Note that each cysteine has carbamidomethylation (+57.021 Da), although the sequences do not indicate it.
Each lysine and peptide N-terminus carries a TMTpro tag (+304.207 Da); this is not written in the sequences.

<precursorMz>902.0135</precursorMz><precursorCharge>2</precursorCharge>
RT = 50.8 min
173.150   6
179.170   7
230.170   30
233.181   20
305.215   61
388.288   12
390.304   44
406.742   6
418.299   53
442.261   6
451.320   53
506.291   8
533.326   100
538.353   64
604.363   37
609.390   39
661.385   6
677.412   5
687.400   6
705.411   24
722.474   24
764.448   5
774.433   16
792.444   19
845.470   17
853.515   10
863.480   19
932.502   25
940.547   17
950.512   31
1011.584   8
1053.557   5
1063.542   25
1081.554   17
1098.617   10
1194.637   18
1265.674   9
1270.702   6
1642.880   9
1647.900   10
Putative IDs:
* IDATSASMLASK (prob. 0.99)
Chemical formula: C65[13C]14H137N15[15N]4O25S; Calculated monoisotopic mass: 1802.0105 Da; Mass error: +1.1 ppm; Explained intensity: 87%; Backbone bonds with an ion: 11 of 11; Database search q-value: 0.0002; From protein: Protein disulfide-isomerase A4 (Pdia4, P38659); Location: 118-129; Protein's organism: Rattus norvegicus
Peak labels: 533.326 (b2), 538.353 (y2), 305.215 (cleaved tag), 418.299 (b1), 451.320 (y1), 390.304 (a1), 609.390 (y3), 604.363 (b3), 950.512 (b7), 1063.542 (b8-H2O), 932.502 (b7-H2O), 705.411 (b4), 722.474 (y4), 863.480 (b6), 792.444 (b5), 1194.637 (b9), 940.547 (y6), 845.470 (b6-H2O), 1081.554 (b8), 774.433 (b5-H2O), 853.515 (y5), 1098.617 (y8), 1265.674 (b10), 506.291 (y7 2+), 1011.584 (y7), 1270.702 (y10), 687.400 (b4-H2O), 764.448 (a5), 1053.557 (a8), 677.412 (a4)

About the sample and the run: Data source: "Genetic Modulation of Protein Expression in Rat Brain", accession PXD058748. The biological source of the sample is Rattus norvegicus. Sample conditions: material: whole brain. Protein digestion was performed with trypsin. Data were collected with HCD fragmentation on Orbitrap Fusion.